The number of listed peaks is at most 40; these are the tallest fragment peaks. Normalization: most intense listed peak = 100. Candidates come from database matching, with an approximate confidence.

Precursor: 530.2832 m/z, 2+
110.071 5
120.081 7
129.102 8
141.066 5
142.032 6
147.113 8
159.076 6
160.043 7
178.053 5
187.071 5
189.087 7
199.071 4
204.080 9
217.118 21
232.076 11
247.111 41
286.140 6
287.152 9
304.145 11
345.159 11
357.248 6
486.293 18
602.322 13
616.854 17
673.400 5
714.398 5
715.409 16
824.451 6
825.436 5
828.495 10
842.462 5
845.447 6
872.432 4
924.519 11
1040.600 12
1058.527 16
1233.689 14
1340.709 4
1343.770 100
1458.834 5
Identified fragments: 147.113 y1 +K, 602.322 y6, 715.409 y7 +L, 828.495 y8 +L, 232.076 b2 +C[Carbamidomethyl]A, 345.159 b3 +L, 129.102 y1-H2O, 204.080 a2
Peptide matches:
#1 C[Carbamidomethyl]ALLAAQANK | highly likely, 90%
Elemental formula: C44H78N14O14S
Calculated monoisotopic mass: 1058.5543 Da
Mass error: -2.3 ppm
Cleavages seen: 4 of 9
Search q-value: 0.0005
Source protein: Rabankyrin-5 (ANKFY1, Q9P2R3)
Residues: 34-43
Taxon: Homo sapiens
Precursor neutral mass: 1058.552 Da
Residues the ladder does not order: C1-A2, A5-N9

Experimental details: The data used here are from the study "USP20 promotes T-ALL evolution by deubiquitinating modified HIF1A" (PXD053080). In terms of species, the sample is from Homo sapiens. Sample details: material: cell lysate immunoprecipitate; genotype: USP20-Flag overexpression; treatment: control IgG pull-down. The protease used was trypsin. Mass spectrometer: Orbitrap Exploris 480. The software merged each recognised isotope cluster into one peak at charge 1.